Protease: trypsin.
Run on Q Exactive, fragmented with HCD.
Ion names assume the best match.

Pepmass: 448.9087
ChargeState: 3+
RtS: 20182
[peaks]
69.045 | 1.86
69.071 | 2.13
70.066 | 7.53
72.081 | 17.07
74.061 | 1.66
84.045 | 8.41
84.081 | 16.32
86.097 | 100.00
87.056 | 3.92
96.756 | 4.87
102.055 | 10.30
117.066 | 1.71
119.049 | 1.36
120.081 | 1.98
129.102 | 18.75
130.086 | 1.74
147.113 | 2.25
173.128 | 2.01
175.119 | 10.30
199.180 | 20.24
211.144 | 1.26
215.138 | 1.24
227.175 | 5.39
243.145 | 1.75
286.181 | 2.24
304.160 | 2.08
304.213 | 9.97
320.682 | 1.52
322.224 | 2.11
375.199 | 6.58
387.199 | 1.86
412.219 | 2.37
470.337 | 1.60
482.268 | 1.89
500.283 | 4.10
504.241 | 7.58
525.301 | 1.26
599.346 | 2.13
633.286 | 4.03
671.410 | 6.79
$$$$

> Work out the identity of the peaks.
175.119 y1 +R, 304.160 y2 +E, 375.199 y3 +A, 504.241 y4 +E, 633.286 y5 +E, 387.199 b4, 500.283 b5 +L, 599.346 b6 +V, 482.268 b5-H2O, 117.066 a2, 243.145 internal NK, 72.081 immonium V, 84.045 immonium E-H2O, 84.081 immonium K-NH3, 86.097 immonium L/I, 87.056 immonium N, 102.055 immonium E

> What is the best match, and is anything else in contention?
GSNKLVLEEAER, 99%

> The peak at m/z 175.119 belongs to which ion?
m/z 175.119, ion y1, the last residue (R), charge 1+.